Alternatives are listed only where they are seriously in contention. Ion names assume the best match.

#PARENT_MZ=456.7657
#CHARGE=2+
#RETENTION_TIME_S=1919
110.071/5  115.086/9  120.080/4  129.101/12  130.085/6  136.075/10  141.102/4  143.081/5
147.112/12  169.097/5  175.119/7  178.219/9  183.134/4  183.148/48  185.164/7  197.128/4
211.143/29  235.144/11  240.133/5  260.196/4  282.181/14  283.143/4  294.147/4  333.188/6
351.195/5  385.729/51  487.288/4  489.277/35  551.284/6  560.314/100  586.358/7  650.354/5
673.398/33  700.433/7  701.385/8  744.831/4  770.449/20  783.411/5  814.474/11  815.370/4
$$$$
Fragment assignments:
175.119	y1 +R
333.188	y3 +AS
489.277	y5 +GV
560.314	y6 +A
673.398	y7 +L
770.449	y8 +P
385.729	y8²⁺
143.081	b2 +AA
240.133	b3 +P
115.086	a2
141.102	AP-CO internal
169.097	AP internal
183.148	PL-CO internal
211.143	PL internal
282.181	APL internal
Proposed sequence: AAPLAGVASR (prob. 0.99)
Modified residues: none | Error: -2.2 ppm | Matched intensity: 69% | Backbone bonds with an ion: 6 of 9 | Protein: VPS10 domain-containing receptor SorCS2 (SORCS2, Q96PQ0) | Taxon: Homo sapiens | Residues whose order the peaks leave open: G6-V7, A8-S9

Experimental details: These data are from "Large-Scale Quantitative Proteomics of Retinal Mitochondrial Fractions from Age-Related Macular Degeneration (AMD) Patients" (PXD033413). This one is from Homo sapiens. Conditions of this sample: material: retinal pigment epithelium, organelle-enriched fraction; clinical group: early AMD (Minnesota Grading System stage 2). The proteins underwent trypsin digestion. The experiment used Orbitrap Fusion Lumos as its mass spectrometer.